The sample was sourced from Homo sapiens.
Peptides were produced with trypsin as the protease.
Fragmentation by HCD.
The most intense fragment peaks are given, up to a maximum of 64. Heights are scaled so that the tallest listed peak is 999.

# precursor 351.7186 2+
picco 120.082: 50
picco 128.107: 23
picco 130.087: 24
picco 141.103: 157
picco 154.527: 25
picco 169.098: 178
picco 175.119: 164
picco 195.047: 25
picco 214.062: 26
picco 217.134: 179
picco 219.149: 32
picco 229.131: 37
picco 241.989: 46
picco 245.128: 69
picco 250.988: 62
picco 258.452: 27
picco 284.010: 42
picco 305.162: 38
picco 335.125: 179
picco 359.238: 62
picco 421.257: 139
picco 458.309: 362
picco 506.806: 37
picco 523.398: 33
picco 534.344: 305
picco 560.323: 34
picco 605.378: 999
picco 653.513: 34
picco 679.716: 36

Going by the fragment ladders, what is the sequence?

The neutral mass of the precursor (m/z 351.7186, 2+) is 701.423 Da.

In the y series, reading runs from the C-terminus and begins at water plus a proton (19.018):
y1 175.119: +156.101 = R
y3 421.257: +246.138 = maybe F + V; order not shown
y4 534.344: +113.087 = L/I
y5 605.378: +71.034 = A
Interval from the last y ion to the full peptide (MH+): 97.05 = P

So far the sequence reads PAL[246.138 Da]R, with masses in place of the unread parts. L = Leu or Ile.

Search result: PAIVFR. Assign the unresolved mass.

246.138: VF, 246.137 by calculation
Peptide mass: 701.422 Da (calculated).

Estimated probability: 90%
Peak identities:
  120.082 imm. F
  141.103 a2
  169.098 b2
  175.119 y1
  305.162 y2-17
  421.257 y3
  534.344 y4
  605.378 y5